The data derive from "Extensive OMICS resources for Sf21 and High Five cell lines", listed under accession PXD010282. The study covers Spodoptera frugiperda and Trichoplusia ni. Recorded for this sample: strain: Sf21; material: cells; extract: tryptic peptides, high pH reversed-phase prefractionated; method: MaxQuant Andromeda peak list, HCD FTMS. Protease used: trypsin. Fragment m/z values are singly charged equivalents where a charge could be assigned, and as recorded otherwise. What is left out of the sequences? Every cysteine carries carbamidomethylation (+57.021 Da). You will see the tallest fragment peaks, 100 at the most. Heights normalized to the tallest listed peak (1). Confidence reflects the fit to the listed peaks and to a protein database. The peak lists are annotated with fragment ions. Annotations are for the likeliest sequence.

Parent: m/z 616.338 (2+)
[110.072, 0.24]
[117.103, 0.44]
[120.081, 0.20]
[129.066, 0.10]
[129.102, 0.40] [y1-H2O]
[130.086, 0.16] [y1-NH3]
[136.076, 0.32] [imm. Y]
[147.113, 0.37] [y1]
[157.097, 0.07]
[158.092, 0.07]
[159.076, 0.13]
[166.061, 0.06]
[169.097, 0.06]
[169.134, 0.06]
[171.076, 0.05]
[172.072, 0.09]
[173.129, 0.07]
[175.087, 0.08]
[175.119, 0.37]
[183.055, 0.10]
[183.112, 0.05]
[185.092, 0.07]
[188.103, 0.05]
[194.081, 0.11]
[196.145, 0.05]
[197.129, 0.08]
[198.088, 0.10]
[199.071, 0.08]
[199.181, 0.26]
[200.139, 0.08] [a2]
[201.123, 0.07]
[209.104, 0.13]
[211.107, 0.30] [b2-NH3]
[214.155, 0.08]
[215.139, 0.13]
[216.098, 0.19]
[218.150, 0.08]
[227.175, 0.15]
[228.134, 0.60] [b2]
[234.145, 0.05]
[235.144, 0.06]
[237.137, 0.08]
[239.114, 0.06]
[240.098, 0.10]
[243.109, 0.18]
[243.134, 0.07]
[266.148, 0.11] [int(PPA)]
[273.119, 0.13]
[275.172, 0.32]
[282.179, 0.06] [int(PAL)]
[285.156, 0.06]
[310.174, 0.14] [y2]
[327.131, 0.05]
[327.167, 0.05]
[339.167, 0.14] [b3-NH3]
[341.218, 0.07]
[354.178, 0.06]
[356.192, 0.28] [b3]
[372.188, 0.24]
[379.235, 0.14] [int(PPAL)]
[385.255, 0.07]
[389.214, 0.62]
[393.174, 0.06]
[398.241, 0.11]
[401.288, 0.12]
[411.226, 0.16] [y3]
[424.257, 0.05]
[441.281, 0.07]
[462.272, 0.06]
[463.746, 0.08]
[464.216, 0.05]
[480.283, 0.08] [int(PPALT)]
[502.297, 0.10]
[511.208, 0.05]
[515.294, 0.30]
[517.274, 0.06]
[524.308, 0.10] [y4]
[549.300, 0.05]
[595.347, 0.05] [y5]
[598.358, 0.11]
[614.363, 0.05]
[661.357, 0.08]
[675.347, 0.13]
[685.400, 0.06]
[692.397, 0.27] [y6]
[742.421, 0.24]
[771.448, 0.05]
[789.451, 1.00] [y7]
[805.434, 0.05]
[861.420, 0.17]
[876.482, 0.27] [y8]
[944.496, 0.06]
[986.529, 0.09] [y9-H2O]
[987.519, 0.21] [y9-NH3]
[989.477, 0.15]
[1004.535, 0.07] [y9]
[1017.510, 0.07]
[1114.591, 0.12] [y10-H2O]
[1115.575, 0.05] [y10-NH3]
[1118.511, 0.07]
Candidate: VQQSPPALTYK
Probability correct: 0.99
Modifications: none
Matched intensity: 39%
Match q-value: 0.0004
Precursor neutral mass: 1230.661 Da
Order not shown by the fragments: V1-Q2